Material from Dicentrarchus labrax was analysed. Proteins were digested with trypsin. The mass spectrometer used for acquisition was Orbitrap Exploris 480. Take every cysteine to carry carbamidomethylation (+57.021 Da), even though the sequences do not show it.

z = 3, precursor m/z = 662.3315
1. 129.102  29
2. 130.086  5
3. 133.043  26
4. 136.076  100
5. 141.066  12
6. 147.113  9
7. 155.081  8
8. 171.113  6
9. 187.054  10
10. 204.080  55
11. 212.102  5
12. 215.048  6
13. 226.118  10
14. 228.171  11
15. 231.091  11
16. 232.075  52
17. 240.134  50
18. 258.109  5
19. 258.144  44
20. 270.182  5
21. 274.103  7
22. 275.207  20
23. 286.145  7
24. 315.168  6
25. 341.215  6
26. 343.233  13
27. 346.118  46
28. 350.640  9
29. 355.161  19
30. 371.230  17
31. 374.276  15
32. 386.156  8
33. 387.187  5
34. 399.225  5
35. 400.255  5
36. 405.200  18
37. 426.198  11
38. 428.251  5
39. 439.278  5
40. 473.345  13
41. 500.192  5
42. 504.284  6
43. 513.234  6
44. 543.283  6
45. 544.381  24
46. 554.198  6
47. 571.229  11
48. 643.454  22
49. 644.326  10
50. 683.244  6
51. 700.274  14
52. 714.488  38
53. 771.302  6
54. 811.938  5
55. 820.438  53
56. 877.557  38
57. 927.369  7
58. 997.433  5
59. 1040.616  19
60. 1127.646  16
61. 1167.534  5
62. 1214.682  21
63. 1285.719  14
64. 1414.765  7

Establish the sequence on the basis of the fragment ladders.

A neutral mass of 1983.973 Da follows from the precursor at m/z 662.3315 with charge 3+.

y ladder, starting at 19.018 for water plus a proton, read from the C-terminus:
y1 147.113: +128.095 = K
y2 275.207: +128.094 = K
y3 374.276: +99.069 = V
y4 473.345: +99.069 = V
y5 544.381: +71.036 = A
y6 643.454: +99.073 = V
y7 714.488: +71.034 = A
y8 877.557: +163.069 = Y
y9 1040.616: +163.059 = Y
y10 1127.646: +87.030 = S
y11 1214.682: +87.036 = S
y12 1285.719: +71.037 = A
y13 1414.765: +129.046 = E
The gap from the last y ion to the whole peptide (MH+) is 570.21, which corresponds to an unread stretch

b series read N-terminus first; origin at a proton (1.007):
b2 232.075: +231.068 = a gap, perhaps A + C(+57.02)
b3 346.118: +114.043 = N
b5 500.192: +154.074 = a gap, perhaps G + P
b6 571.229: +71.037 = A
b7 700.274: +129.045 = E
b8 771.302: +71.028 = A

So far the sequence reads [gap 231.068]N[gap 154.074]AEASSYYAVAVVKK, with masses in place of the unread parts.

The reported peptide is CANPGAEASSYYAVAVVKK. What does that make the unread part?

231.068: C[Carbamidomethyl]A, 231.068 by calculation
154.074: PG, 154.074 by calculation
The peptide's calculated mass is 1983.972 Da.

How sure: firm
Peaks accounted for: 129.102 y1-H2O; 130.086 y1-NH3; 133.043 a1; 136.076 immonium Y; 147.113 y1; 155.081 PG internal; 171.113 AV internal; 204.080 a2; 212.102 NP internal; 226.118 PGA internal; 228.171 VK internal; 232.075 b2; 258.109 GAE internal; 270.182 VAV internal; 275.207 y2; 346.118 b3; 355.161 PGAE internal; 374.276 y3; 426.198 PGAEA internal; 439.278 y8++; 473.345 y4; 500.192 b5; 513.234 PGAEAS internal; 544.381 y5; 554.198 b6-NH3; 571.229 b6; 643.454 y6; 683.244 b7-NH3; 700.274 b7; 714.488 y7; 771.302 b8; 820.438 y16++; 877.557 y8; 927.369 b10-H2O; 1040.616 y9; 1127.646 y10; 1214.682 y11; 1285.719 y12; 1414.765 y13